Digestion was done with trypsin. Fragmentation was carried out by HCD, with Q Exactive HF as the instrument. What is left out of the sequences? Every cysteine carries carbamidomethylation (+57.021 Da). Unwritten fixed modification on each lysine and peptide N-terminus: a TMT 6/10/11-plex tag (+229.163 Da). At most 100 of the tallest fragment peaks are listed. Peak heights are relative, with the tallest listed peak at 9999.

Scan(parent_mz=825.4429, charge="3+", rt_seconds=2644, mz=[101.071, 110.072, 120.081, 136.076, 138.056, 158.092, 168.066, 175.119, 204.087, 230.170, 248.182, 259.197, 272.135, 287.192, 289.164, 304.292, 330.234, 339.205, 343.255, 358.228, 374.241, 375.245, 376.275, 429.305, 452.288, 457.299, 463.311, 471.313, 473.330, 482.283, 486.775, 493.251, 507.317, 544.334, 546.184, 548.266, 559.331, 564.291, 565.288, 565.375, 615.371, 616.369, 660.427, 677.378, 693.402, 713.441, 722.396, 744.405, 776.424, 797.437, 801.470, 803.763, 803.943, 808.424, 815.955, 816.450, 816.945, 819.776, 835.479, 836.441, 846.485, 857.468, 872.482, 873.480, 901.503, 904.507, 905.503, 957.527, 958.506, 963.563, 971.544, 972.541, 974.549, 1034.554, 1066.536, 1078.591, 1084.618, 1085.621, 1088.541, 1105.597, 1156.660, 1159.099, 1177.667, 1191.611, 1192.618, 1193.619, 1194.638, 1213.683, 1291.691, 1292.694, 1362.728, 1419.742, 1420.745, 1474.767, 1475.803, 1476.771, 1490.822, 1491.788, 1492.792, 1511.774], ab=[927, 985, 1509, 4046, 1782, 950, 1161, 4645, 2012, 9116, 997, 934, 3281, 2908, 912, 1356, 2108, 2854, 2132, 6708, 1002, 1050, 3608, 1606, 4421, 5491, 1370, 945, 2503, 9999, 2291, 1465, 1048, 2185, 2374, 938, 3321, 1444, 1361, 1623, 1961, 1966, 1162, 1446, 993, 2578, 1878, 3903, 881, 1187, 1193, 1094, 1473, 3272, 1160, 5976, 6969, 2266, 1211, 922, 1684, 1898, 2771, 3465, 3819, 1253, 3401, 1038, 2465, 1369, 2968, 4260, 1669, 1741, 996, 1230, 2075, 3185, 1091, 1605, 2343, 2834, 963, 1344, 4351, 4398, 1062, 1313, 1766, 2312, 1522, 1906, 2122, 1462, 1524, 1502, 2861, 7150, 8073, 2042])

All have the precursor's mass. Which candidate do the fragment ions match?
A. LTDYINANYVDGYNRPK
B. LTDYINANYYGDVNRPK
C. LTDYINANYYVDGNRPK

LTDYINANYVDGYNRPK, choice A. Matched fragment ions of the b and y series: 13 for A, 9 for B and 9 for C.

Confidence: very strong
Ions assigned:
immonium Y	136.076
intact tag	230.170
b(1)	343.255
y(1)	376.275
y(2)	473.330
y(6) 2+	482.283
b(3)	559.331
b(4)	722.396
parent-NH3 3+	819.776
b(5)	835.479
y(14) 2+	958.506
y(6)	963.563
y(16) 2+	1066.536
y(7)	1078.591
y(8)	1177.667
b(11)	1511.774
Probably co-isolated: GAVSAEQVIAGFNR, charge 2, m/z 824.46; its peaks: y(1) 175.119, y(2) 289.164, b(2) 358.228, b(3) 457.299, y(4) 493.251, b(4) 544.334, y(5) 564.291, b(5) 615.371, y(6) 677.378, y(8) 904.507, b(8) 971.544, b(9) 1084.618, y(11) 1191.611